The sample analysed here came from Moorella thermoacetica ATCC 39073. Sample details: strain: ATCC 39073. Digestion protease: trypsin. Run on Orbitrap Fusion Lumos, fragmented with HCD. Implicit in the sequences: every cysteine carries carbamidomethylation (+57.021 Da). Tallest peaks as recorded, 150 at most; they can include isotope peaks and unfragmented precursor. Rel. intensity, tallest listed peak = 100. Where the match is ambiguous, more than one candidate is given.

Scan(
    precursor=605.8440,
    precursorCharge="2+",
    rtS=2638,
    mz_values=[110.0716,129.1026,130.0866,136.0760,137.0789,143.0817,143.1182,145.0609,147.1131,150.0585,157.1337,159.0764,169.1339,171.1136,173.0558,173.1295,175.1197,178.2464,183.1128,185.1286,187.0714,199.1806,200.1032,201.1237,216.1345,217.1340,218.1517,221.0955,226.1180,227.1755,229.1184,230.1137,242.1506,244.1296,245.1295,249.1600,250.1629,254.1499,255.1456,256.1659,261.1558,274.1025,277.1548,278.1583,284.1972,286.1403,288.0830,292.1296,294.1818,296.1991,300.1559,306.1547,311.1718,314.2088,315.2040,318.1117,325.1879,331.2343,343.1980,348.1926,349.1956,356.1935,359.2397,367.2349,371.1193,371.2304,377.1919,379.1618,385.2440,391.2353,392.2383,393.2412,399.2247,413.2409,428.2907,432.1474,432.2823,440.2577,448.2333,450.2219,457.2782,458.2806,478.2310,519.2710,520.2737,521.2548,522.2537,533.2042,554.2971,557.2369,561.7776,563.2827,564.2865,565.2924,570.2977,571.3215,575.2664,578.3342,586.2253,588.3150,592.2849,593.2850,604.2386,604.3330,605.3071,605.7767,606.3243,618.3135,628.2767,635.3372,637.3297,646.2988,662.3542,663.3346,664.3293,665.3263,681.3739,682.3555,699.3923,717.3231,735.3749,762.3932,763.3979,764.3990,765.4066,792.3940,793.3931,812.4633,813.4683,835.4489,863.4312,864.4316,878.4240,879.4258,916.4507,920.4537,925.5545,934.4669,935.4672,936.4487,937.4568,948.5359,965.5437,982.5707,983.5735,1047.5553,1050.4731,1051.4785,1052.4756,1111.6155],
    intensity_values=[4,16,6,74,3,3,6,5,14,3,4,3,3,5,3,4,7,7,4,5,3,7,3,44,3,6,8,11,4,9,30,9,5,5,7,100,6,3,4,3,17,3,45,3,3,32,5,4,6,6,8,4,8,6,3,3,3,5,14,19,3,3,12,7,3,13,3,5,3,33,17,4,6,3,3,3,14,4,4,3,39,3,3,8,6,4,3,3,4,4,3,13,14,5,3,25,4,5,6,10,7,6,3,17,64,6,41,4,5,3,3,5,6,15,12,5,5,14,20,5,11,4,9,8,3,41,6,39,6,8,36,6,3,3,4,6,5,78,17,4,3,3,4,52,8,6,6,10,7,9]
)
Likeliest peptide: VEGLLQNPVNK (confidence 99%)
Modifications: none
Calculated monoisotopic mass: 1209.6717 Da
Bonds covered: 8 of 10
Order taken from the database: L5-Q6, P8-V9
Assigned peaks: y(1)-H2O 129.1026; y(1)-NH3 130.0866; y(1) 147.1131; a(2) 201.1237; b(2) 229.1184; y(2)-NH3 244.1296; y(2) 261.1558; GLL internal 284.1972; b(3) 286.1403; EGL internal 300.1559; NPV internal 311.1718; y(3)-NH3 343.1980; LQN internal 356.1935; a(4) 371.2304; b(4) 399.2247; EGLL internal 413.2409; y(4) 457.2782; y(4) iso1 458.2806; y(5)-NH3 554.2971; y(5) 571.3215; y(6)-NH3 682.3555; y(7) 812.4633; y(7) iso1 813.4683; y(8) 925.5545; y(9)-NH3 965.5437; y(9) 982.5707; y(9) iso1 983.5735; b(10)-NH3 1047.5553; y(10) 1111.6155
Likely co-fragmented peptide: YLAAGMGDTIAK, charge 2, m/z 605.81; its peaks: y(2) 218.1517; b(2) 277.1548; y(3) 331.2343; b(3) 348.1926; y(4) 432.2823; y(6) 604.3330; y(7) 735.3749; y(8) 792.3940; y(9) 863.4312; y(10) 934.4669